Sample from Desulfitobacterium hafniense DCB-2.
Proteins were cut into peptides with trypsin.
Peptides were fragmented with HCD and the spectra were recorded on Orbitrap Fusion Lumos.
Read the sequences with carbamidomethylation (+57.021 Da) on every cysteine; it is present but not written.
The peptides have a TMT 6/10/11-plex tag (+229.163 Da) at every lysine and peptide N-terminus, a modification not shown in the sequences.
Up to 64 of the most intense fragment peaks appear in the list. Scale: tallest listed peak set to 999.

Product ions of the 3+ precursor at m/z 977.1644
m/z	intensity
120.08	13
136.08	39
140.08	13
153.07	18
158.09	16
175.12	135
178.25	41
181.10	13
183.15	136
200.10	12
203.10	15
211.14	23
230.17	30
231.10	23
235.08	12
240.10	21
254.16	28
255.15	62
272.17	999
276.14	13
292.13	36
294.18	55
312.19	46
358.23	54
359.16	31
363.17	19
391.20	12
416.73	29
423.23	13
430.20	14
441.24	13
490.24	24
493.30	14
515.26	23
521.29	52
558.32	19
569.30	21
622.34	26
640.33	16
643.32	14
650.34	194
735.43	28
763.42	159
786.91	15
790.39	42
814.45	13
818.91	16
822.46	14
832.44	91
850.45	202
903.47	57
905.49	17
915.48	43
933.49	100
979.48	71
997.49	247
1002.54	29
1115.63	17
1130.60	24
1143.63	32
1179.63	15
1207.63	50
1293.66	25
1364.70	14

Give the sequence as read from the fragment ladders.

The 3+ precursor at m/z 977.1644 corresponds to a neutral mass of 2928.471 Da.

y-ion ladder, read starting at the C-terminus, from H2O plus a proton (19.018):
y1 175.12: +156.10 = R
y2 272.17: +97.05 = P
y? 515.26: +243.09 = a gap, perhaps D + Q, or E + N, or G + W
y? 643.32: +128.06 = Q
y? 790.39: +147.07 = F
y? 903.47: +113.08 = L/I
y? 1002.54: +99.07 = V
y? 1130.60: +128.06 = Q
y? 1293.66: +163.06 = Y
y? 1364.70: +71.04 = A
From the final y ion to the whole peptide (MH+): 1564.78 = an unresolved gap

b series, read from the N-terminus, beginning at a proton (1.007):
b1 358.23: +357.22 = Q with the terminal +229.16
b2 521.29: +163.06 = Y
b3 650.34: +129.05 = E
b4 763.42: +113.08 = L/I
b5 850.45: +87.03 = S
b6 997.49: +147.04 = M(+15.99)
b8 1207.63: +210.14 = a gap, perhaps L/I + P

b 1207.63 plus y 1364.70 differs from the neutral mass plus two protons by 358.16 = an unresolved gap

Reading, N- to C-terminus: QYELSM(ox){210.14}{358.16}AYQVLFQ{243.09}PR (unresolved stretches are given as masses). L = Leu or Ile.

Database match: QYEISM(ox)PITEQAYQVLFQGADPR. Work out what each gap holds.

210.14: PI, 210.137 by calculation
358.16: TEQ, 358.149 by calculation
243.09: GAD, 243.086 by calculation
Calculated mass 2928.453 Da; observed 2928.471 Da.

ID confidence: almost certain
Peak labels:
120.08	imm(F)
136.08	imm(Y)
158.09	y1-NH3
175.12	y1
183.15	int(PI-CO)
200.10	int(QA)
203.10	int(TE-CO)
211.14	int(PI)
230.17	tag ion
231.10	int(TE)
235.08	int(SM(ox))
254.16	y2-H2O
255.15	y2-NH3
272.17	y2
276.14	int(FQ)
292.13	int(YQ)
294.18	int(PIT-H2O)
312.19	int(PIT)
358.23	b1
359.16	int(TEQ)
363.17	int(QAY)
391.20	int(YQV)
430.20	int(TEQA)
441.24	int(PITE)
493.30	a2
515.26	y5
521.29	b2
569.30	int(PITEQ)
622.34	a3
640.33	int(PITEQA)
643.32	y6
650.34	b3
735.43	a4
763.42	b4
790.39	y7
822.46	a5
832.44	b5-H2O
850.45	b5
903.47	y8
933.49	b6-CH4SO
979.48	b6-H2O
997.49	b6
1002.54	y9
1130.60	y10
1143.63	b8-CH4SO
1179.63	a8
1207.63	b8
1293.66	y11
1364.70	y12